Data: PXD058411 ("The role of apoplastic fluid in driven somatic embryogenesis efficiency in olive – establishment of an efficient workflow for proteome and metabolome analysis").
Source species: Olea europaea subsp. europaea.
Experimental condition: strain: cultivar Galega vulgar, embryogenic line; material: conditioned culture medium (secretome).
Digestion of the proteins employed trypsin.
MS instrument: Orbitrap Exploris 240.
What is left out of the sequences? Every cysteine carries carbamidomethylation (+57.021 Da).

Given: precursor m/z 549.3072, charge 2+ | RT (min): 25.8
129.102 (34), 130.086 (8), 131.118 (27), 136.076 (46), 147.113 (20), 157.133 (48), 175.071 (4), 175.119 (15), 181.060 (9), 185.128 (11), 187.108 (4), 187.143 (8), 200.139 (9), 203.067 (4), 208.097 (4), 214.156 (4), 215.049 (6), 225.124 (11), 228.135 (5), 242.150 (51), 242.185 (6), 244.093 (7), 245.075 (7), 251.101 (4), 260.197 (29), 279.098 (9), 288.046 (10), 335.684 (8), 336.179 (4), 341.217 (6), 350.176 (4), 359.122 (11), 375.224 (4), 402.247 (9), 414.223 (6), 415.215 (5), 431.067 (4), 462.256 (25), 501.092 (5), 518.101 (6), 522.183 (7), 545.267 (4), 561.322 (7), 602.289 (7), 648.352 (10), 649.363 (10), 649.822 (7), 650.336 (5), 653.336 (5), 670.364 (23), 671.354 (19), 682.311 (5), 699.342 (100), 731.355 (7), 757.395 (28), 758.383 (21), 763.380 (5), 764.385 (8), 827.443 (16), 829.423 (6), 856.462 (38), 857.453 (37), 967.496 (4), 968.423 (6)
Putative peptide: LQVSPGNNLR (0.99)
Mods: none | Theoretical neutral mass: 1096.5989 Da | Precursor error: +0.9 ppm | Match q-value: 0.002 | Source protein: chitinase (OLEA9_A060505, A0A8S0PUT7) | Position in protein: 264-273 | Taxon: Olea europaea | Observed mass: 1096.600 Da | Order not shown by the fragments: L1-Q2, P5-N7, N8-L9
Interpreted peaks:
175.119 y1
402.247 y3
670.364 y6
335.684 y6^2
757.395 y7
856.462 y8
242.150 b2
341.217 b3
653.336 y6-NH3
967.496 y9-NH3
225.124 b2-NH3
214.156 a2